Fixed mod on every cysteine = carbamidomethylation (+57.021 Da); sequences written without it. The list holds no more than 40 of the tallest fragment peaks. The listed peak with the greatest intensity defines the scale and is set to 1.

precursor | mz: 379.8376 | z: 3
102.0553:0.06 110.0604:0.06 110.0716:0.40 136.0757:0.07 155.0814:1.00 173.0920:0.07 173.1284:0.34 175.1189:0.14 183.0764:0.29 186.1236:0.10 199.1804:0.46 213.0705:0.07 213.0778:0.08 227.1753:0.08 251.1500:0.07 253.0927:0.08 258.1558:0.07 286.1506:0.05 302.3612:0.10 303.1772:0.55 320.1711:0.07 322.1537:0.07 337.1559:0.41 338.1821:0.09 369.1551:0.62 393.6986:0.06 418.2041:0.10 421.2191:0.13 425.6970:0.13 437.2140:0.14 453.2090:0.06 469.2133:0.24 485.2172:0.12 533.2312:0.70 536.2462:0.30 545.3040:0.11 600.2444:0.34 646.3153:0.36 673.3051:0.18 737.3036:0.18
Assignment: EASLHDYM[+15.9949]R
Estimated confidence: very strong, 99%
Next best: nothing close
Molecular formula: C47H72N14O17S
Monoisotopic mass: 1136.4921 Da
Share of listed intensity explained: 50%
Cleavages seen: 7 of 8
From protein: ATP synthase subunit alpha 2 (atpA2, Q5ZR99)
Position in protein: 472-480
Neutral mass: 1136.491 Da
Peptide ends: one end was not made by the enzyme
Ions assigned:
mz,ion
175.12,y1
322.15,y2
485.22,y3
600.24,y4
737.30,y5
369.16,y5++
425.70,y6++
469.21,y7++
258.16,y2-CH4SO
421.22,y3-CH4SO
536.25,y4-CH4SO
673.31,y5-CH4SO
337.16,y5-CH4SO++
393.70,y6-CH4SO++
437.21,y7-CH4SO++
183.08,b2-H2O
102.06,a1
173.09,a2
320.17,int. SLH-H2O
338.18,int. SLH
453.21,int. SLHD
110.07,imm(H)
136.08,imm(Y)

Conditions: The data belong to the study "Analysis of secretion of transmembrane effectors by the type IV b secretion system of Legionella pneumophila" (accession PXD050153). Organism(s): Legionella pneumophila. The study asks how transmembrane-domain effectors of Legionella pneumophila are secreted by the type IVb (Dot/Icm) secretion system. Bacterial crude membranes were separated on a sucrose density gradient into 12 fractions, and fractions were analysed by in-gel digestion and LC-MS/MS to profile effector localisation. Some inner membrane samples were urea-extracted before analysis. Digestion of the proteins employed trypsin. The instrument was Q Exactive, and the fragmentation method was HCD.